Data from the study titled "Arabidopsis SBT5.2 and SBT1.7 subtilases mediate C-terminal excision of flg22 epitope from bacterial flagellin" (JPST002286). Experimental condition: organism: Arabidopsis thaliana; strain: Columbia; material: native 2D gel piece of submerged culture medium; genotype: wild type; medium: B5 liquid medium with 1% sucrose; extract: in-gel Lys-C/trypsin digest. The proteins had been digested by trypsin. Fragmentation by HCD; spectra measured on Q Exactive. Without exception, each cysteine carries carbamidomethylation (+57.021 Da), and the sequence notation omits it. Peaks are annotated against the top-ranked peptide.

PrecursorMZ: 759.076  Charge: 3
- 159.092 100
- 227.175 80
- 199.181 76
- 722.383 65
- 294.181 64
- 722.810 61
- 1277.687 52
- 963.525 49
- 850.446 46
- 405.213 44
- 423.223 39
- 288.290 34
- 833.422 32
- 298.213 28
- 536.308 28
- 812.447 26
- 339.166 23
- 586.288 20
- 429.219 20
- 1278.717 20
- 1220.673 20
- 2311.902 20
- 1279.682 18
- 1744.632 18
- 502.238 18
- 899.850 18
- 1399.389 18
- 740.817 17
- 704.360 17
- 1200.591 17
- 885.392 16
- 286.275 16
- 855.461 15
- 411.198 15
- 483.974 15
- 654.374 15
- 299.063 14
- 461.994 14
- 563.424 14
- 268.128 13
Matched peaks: 294.18 y2 +FK, 423.22 y3 +E, 536.31 y4 +I, 722.38 y5 +W, 850.45 y6 +Q, 963.53 y7 +L, 1220.67 y10 +SGL, 1277.69 y11 +G, 227.18 b2 +II, 298.21 b3 +A, 654.37 b7, 812.45 b9 +SA, 405.21 y3-H2O, 833.42 y6-NH3, 199.18 a2, 159.09 immonium W
Possible sequences:
- IIAPTSASAWGSGLLQWIEFK (99%)
Mods: none | Chemical formula: C108H163N25O29 | Calculated monoisotopic mass: 2274.2049 Da | Intensity explained: 62% | Bonds covered: 12 of 20 | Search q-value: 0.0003 | Observed mass: 2274.206 Da